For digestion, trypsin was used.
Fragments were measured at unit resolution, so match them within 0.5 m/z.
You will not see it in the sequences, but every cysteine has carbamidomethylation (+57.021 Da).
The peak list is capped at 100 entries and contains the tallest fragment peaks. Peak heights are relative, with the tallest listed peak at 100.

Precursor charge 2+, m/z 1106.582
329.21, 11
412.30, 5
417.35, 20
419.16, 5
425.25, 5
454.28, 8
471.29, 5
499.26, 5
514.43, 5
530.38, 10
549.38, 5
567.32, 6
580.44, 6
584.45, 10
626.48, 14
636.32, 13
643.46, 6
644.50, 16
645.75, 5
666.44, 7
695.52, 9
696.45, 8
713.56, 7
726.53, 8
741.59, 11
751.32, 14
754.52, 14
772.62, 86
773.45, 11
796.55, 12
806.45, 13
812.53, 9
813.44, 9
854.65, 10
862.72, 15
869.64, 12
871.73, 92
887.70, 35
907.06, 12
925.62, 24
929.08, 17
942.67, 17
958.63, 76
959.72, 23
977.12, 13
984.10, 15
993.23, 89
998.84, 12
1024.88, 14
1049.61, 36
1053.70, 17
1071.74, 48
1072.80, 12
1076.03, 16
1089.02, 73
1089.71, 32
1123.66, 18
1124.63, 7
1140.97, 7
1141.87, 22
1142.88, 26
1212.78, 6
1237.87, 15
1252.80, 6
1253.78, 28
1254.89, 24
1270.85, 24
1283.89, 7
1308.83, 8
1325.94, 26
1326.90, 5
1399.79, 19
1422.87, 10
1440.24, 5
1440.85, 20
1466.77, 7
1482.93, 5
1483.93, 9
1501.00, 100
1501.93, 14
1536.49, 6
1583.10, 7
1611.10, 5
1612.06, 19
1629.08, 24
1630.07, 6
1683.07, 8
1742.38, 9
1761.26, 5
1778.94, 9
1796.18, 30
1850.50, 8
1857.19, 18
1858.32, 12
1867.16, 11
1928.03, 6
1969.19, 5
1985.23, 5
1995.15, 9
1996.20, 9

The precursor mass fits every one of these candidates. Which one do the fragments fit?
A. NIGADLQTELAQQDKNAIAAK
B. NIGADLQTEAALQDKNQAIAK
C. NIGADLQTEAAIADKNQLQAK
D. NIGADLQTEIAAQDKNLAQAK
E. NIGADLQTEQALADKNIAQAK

Answer: E (NIGADLQTEQALADKNIAQAK). b and y ions matched in the spectrum: 21 for A, 26 for B, 20 for C, 29 for D and 34 for E.

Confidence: high, 99%
What each peak is:
y14	1501.00
y16^2	871.73
y19^2	993.23
y7	772.62
y9	958.63
y10	1071.74
y20^2	1049.61
y8	887.70
b17	1796.18
y12-17	1253.78
b13	1325.94
y11	1142.88
b9-17	925.62
y12	1270.85
y15	1629.08
y9+i	959.72
b11	1141.87
y4	417.35
b14	1440.85
y15-17	1612.06
y13	1399.79
y17	1857.19
b11-18	1123.66
y17^2	929.08
b9	942.67
b10-17 or y10-18	1053.70
y6	644.50
b12-17	1237.87
y14^2	751.32
y6-18	626.48
y14+i	1501.93
y7-18	754.52
y12^2	636.32
y17+i	1858.32
y10+i	1072.80
y8-18	869.64
b8-17	796.55
y7+i	773.45
b18	1867.16
b6	584.45
b14-18	1422.87
y5	530.38
y16	1742.38
b8	813.44
y14-17	1483.93
b19+i	1996.20
b19	1995.15
b17-17	1778.94
b7-17	695.52
b16	1683.07
b13-17	1308.83
b5-17	454.28
y15+i	1630.07
b6-17	567.32
y18	1928.03
y12-18	1252.80
y15-18	1611.10
y14-18	1482.93
b5	471.29
b13+i	1326.90
y19	1985.23